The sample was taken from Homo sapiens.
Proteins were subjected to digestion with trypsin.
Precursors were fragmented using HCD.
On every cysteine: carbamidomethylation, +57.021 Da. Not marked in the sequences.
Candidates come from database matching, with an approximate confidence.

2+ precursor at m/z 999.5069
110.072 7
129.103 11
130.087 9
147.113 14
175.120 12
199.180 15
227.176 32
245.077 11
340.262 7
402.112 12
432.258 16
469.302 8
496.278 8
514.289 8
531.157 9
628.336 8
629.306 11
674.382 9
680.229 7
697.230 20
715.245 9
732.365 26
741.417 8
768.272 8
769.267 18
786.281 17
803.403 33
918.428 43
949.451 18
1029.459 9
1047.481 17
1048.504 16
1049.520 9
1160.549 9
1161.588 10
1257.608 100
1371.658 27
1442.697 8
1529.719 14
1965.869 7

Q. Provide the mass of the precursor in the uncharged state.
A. It is 1996.999 Da, since (m/z − 1.00728) × 2 gives that value.

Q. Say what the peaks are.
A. 175.12 = y1, 432.26 = y4, 732.37 = y7, 803.40 = y8, 918.43 = y9, 1047.48 = y10, 1160.55 = y11, 1257.61 = y12, 629.31 = y12++, 1371.66 = y13, 1442.70 = y14, 1529.72 = y15, 227.18 = b2, 340.26 = b3, 469.30 = b4, 741.42 = b7, 1029.46 = y10-H2O, 199.18 = a2, 245.08 = internal EN[Deamidated]

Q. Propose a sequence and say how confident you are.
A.
- ILIESANPLEN[Deamidated]AGQDSAVR, almost certain, 99%

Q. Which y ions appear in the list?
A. y1, y4, y7, y8, y9, y10, y11, y12, y13, y14 and y15.

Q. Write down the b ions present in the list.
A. b2, b3, b4 and b7.

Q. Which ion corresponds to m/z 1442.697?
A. Peak m/z 1442.697 -> y14: the last 14 residues (ANPLENAGQDSAVR), charge 1+.

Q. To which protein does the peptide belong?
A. Titin (TTN, Q8WZ42), residues 3986 to 4004.